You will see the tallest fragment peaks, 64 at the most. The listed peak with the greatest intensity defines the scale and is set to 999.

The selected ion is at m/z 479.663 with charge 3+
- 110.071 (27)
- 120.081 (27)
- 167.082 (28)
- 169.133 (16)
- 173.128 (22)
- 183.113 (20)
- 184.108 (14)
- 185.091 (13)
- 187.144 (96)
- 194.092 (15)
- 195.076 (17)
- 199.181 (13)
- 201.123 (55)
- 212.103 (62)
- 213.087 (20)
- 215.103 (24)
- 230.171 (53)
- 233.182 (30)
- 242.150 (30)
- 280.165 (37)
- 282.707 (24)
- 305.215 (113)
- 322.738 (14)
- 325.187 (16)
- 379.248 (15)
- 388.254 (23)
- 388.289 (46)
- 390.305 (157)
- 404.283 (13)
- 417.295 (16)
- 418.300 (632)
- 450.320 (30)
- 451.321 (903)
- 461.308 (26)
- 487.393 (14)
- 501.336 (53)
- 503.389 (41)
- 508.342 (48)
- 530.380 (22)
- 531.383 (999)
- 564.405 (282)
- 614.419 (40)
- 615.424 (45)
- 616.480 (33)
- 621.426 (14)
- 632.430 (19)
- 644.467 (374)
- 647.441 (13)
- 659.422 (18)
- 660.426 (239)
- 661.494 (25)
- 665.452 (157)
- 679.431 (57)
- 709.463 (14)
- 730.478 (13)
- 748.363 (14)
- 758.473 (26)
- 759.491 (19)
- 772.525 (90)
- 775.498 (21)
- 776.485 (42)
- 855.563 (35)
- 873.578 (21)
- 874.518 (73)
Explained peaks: {"451.321": "y1", "564.405": "y2", "282.707": "y2(2+)", "665.452": "y3", "418.300": "b1", "531.383": "b2", "644.467": "b3", "772.525": "b4", "873.578": "b5", "647.441": "y3-H2O", "775.498": "y4-H2O", "776.485": "y4-NH3", "388.254": "y4-H2O(2+)", "501.336": "y6-H2O(2+)", "855.563": "b5-H2O", "390.305": "a1", "503.389": "a2", "242.150": "int LQ", "305.215": "tag ion"}
Assignment: (+304.21)-ILLQTIK(+304.21) - 0.85; alternatively (+304.21)-IILQTIK(+304.21) - 0.10
These differ only by I and L, which have the same mass.
Molecular formula: C55[13C]14H123N11[15N]4O16 | Matched intensity: 73% | Bonds covered: 6 of 6 | Precursor neutral mass: 1435.967 Da

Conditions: The sample is from Homo sapiens. Sample conditions: material: cells. Proteins were proteolysed with trypsin. Which fragmentation method? HCD.